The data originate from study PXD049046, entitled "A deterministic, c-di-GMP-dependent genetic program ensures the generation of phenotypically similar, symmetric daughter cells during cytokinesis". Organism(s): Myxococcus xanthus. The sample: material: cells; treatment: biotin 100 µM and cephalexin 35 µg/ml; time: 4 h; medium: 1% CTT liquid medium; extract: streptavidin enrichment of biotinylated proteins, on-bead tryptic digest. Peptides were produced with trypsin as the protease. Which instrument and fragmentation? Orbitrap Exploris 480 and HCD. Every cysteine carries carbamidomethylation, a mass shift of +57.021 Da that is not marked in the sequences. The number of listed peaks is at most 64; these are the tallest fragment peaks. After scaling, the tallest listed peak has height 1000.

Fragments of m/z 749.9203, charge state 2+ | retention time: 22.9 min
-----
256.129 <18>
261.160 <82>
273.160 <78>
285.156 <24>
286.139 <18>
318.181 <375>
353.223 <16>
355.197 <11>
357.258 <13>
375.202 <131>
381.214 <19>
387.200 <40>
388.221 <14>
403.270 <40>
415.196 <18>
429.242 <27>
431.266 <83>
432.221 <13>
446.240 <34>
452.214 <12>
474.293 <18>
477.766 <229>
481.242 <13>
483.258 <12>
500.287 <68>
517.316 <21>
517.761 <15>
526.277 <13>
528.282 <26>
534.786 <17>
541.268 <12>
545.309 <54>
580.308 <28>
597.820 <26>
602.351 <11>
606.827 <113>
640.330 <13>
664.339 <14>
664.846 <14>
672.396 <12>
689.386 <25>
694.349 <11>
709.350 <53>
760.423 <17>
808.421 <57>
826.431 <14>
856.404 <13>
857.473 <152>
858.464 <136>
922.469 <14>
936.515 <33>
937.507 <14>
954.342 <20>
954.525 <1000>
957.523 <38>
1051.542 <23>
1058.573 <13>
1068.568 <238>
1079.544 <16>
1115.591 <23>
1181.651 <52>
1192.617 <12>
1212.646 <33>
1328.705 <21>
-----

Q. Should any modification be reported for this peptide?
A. No modification to report.

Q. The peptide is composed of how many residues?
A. The peptide is 14 residues long.

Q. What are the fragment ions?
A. internal-PAS = 256.129; internal-FL = 261.160; b3+ = 318.181; internal-FLN = 375.202; a4+ = 403.270; y8++ = 429.242; b4+ = 431.266; y4+ = 474.293; y9++ = 477.766; internal-PPASQ = 481.242; internal-PASQV = 483.258; a5+ = 517.316; y10-NH3++ = 526.277; b5-NH3+ = 528.282; y10++ = 534.786; b5+ = 545.309; internal-PPASQV = 580.308; y5+ = 602.351; y6+ = 689.386; y7+ = 760.423; y8+ = 857.473; y9-H2O+ = 936.515; y9-NH3+ = 937.507; y9+ = 954.525; y10-NH3+ = 1051.542; y10+ = 1068.568; y11+ = 1181.651

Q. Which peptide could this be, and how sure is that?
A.
1. AVFLNPPASQVEVK	0.99

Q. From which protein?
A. Uncharacterized protein (BHS09_14175, A0AAE6FZA2), residues 273 to 286 (shared; other genes: 1).